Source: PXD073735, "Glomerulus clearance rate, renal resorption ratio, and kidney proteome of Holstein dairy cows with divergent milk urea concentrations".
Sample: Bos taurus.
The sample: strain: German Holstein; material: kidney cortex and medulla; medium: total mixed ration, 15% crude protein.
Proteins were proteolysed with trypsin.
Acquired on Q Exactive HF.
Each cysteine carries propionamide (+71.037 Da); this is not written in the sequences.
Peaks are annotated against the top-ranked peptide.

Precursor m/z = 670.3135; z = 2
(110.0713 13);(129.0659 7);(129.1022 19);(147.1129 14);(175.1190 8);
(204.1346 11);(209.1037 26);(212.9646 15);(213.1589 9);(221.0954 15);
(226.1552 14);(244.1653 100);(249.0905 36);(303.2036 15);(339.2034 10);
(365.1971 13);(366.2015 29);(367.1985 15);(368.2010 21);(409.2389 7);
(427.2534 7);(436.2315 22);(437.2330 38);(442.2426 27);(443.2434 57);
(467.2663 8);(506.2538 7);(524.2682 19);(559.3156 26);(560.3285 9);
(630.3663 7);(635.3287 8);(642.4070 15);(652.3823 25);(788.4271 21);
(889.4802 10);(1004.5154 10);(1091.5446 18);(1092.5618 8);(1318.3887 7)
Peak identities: 147.1129 (y1), 244.1653 (y2), 559.3156 (y5), 630.3663 (y6), 366.2015 (y7++), 788.4271 (y8), 889.4802 (y9), 1004.5154 (y10), 1091.5446 (y11), 249.0905 (b2), 129.1022 (y1-H2O), 226.1552 (y2-H2O), 436.2315 (y9-H2O++), 221.0954 (a2)
Peptide: M(ox)TSDTGTAPFAPK [99%]
Calculated monoisotopic mass: 1338.6126 Da | Error: -0.1 ppm | Cleavages seen: 9 of 12 | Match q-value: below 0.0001 | Precursor neutral mass: 1338.612 Da | Order taken from the database: M1-T2, P9-A11